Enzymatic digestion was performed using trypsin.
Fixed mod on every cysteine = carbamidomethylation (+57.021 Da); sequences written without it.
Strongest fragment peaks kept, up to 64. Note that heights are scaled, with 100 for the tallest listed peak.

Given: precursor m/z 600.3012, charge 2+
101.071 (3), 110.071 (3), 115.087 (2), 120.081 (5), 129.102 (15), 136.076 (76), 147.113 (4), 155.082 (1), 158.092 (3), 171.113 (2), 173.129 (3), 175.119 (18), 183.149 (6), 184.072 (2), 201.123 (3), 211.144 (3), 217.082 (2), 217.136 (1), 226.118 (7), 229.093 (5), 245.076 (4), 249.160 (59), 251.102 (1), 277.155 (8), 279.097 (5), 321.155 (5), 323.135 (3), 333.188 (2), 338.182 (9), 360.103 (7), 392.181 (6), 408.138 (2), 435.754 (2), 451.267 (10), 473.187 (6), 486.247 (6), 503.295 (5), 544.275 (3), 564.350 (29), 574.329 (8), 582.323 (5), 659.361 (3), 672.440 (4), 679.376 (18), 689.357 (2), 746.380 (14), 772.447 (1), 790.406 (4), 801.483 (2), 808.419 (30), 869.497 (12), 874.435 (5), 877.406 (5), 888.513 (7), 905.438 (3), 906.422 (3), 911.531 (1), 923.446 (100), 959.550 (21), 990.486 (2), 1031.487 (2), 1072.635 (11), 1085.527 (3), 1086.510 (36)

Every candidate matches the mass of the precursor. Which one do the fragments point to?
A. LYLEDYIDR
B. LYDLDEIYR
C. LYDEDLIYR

Choice C, LYDEDLIYR.

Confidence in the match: 99%
Fragment ions:
* 136.08 = imm(Y)
* 158.09 = y1-NH3
* 175.12 = y1
* 217.08 = DE-CO internal
* 245.08 = DE internal
* 249.16 = a2
* 251.10 = YD-CO internal
* 277.16 = b2
* 279.10 = YD internal
* 321.16 = y2-NH3
* 338.18 = y2
* 360.10 = DED internal
* 392.18 = b3
* 408.14 = YDE internal
* 451.27 = y3
* 473.19 = DEDL internal
* 564.35 = y4
* 679.38 = y5
* 790.41 = y6-H2O
* 808.42 = y6
* 905.44 = y7-H2O
* 906.42 = y7-NH3
* 923.45 = y7
* 1086.51 = y8